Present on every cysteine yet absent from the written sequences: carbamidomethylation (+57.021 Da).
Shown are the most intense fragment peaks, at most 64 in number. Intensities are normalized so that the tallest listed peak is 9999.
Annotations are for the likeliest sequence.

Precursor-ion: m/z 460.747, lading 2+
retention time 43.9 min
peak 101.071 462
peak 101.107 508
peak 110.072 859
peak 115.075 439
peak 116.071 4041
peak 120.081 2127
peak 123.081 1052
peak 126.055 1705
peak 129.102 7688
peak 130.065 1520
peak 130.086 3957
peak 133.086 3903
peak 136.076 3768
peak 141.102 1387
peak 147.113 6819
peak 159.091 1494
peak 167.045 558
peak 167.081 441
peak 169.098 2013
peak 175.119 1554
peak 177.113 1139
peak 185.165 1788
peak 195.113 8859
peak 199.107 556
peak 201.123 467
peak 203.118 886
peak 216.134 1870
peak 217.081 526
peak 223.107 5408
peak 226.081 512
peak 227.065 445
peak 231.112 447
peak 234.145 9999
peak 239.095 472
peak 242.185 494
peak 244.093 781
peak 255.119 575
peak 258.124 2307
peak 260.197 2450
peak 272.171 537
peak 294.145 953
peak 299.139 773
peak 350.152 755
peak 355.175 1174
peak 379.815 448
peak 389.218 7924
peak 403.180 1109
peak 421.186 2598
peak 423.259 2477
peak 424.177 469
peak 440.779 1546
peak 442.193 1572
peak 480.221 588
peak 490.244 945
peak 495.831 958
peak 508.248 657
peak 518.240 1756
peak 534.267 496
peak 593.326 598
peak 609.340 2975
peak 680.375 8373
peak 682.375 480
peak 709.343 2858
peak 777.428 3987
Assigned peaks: 101.107 is imm K, 116.071 is a1, 129.102 is y1-H2O, 130.086 is y1-NH3, 136.076 is imm Y, 141.102 is int PA-CO, 147.113 is y1, 159.091 is imm W, 169.098 is int PA, 223.107 is b2-H2O, 242.185 is y2-H2O, 258.124 is int AW, 260.197 is y2, 294.145 is b3-H2O, 350.152 is int WY, 355.175 is int PAW, 389.218 is y6^2+, 421.186 is int AWY, 423.259 is y3, 480.221 is b4-H2O, 518.240 is int PAWY, 534.267 is int AWYL, 609.340 is y4, 680.375 is y5, 777.428 is y6
Proposed peptide: [Acetyl]-TPAWYLK (0.99)
Formula: C46H65N9O11 | Monoisotopic mass: 919.4804 Da | Source protein: Mitogen-activated protein kinase kinase kinase 5 (MAP3K5, Q99683) | Location: 506-512 | Observed mass: 919.479 Da | Residues whose order the peaks leave open: none

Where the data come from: Sample species: Homo sapiens. Sample details: tag: FLAG. Proteins were subjected to digestion with trypsin. Acquired with HCD fragmentation.